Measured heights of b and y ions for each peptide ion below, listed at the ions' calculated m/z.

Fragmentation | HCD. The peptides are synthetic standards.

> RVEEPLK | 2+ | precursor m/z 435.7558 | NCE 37
147.113=26 "y1",
256.177=4 "b2",
260.197=4 "y2",
357.250=4 "y3",
385.219=23 "b3",
514.262=100 "b4",
611.315=14 "b5",
724.399=11 "b6"

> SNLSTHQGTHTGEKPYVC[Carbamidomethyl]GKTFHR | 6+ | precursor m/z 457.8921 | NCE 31
175.119=82 "y1",
202.082=81 "b2",
230.127=17 "y3^2",
280.651=35 "y4^2",
312.178=55 "y2",
315.166=10 "b3",
373.209=11 "y6^2",
422.213=76 "y10^3",
453.224=95 "y7^2",
459.246=79 "y3",
502.758=63 "y8^2",
526.933=24 "y13^3",
560.294=100 "y4",
560.616=59 "y14^3",
580.276=14 "b16^3",
582.773=14 "b11^2",
584.290=52 "y9^2",
606.302=34 "y15^3",
632.816=98 "y10^2",
658.992=23 "y17^3",
696.864=19 "y11^2",
701.678=10 "y18^3",
745.410=31 "y6",
747.364=31 "y19^3",
789.896=14 "y13^2",
840.420=12 "y14^2",
905.441=30 "y7",
1004.509=7 "y8"

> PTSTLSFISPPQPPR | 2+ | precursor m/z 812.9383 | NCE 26
175.119=3 "y1",
199.108=8 "b2",
286.140=6 "b3",
369.224=31 "y3",
387.187=13 "b4",
497.283=1 "y4",
500.271=14 "b5",
587.304=13 "b6",
594.336=5 "y5",
670.372=1 "y12^2",
691.389=100 "y6",
713.888=1 "y13^2",
734.372=14 "b7",
778.421=99 "y7",
847.456=17 "b8",
891.505=52 "y8",
934.488=19 "b9",
1031.541=2 "b10",
1038.573=38 "y9",
1125.605=77 "y10",
1238.689=16 "y11",
1256.652=10 "b12",
1339.737=8 "y12",
1426.769=13 "y13",
1527.817=2 "y14"

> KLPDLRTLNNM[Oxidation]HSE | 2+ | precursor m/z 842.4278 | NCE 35
148.060=6 "y1",
235.092=19 "y2",
242.186=45 "b2",
372.151=94 "y3",
454.266=18 "b4",
519.187=8 "y4",
583.338=10 "b10^2",
615.798=37 "y10^2",
721.838=100 "y12^2",
723.451=11 "b6",
725.385=11 "b12^2",
747.273=8 "y6",
768.901=14 "b13^2",
778.380=20 "y13^2",
937.583=9 "b8",
1051.626=17 "b9",
1165.669=18 "b10",
1230.590=18 "y10",
1312.704=7 "b11",
1442.669=17 "y12"